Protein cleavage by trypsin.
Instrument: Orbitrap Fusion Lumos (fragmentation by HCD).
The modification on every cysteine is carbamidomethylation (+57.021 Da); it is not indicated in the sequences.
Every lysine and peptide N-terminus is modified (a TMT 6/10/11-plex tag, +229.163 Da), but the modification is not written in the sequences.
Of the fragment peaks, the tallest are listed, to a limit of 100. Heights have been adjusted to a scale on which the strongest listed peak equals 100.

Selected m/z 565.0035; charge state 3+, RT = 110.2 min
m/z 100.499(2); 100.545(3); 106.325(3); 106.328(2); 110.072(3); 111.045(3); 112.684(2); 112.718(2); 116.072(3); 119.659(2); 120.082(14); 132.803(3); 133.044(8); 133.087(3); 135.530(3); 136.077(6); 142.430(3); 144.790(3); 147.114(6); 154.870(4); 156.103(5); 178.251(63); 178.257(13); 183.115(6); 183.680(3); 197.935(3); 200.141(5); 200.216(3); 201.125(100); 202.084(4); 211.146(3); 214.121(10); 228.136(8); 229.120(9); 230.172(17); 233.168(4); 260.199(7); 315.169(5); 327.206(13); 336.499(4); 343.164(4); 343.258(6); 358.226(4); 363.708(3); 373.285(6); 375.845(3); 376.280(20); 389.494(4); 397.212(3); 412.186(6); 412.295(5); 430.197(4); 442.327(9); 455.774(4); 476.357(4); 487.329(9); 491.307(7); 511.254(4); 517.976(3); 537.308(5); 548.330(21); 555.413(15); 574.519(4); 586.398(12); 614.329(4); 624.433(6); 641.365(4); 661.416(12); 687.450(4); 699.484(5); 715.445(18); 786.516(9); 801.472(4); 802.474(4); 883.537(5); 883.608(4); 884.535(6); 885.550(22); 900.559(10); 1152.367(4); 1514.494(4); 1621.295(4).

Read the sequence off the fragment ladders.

The precursor ion at m/z 565.0035 carries charge 3+, so its neutral mass is 1691.989 Da.

For the y series, read from the C-terminus and start from water plus a proton (19.018):
y1 376.280: +357.262 = K(+229.16)
y2 491.307: +115.027 = D
y3 548.330: +57.023 = G
y4 661.416: +113.086 = L/I
Gap from the last y ion to MH+: 1031.58 = a stretch of undetermined residues

Series: b; read from: N-terminus; start: a proton (1.007):
b1 343.258: +342.251 = L/I with the terminal +229.16
b2 442.327: +99.069 = V
b3 555.413: +113.086 = L/I
b4 715.445: +160.032 = C(+57.02)
b6 885.550: +170.105 = possibly A + V, or G + L/I (order not shown)

Joining the ladders at b 885.550 and y 661.416: 147.04 = M(+15.99)

These steps get as far as LVLC[gap 170.105]M[+15.9949]LGDK, leaving the gaps open. Read L as L or I.

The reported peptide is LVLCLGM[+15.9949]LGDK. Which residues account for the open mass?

170.105: LG, 170.106 by calculation
Its calculated mass is 1691.972 Da, and the precursor gives 1691.989.

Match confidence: high, 99%
Ions assigned: immonium C(cam) at 133.044, tag ion at 230.172, b1 at 343.258, y1 at 376.280, b2 at 442.327, y2 at 491.307, y3 at 548.330, b3 at 555.413, y4 at 661.416, a4 at 687.450, b4 at 715.445, y6-CH4SO at 801.472, b6 at 885.550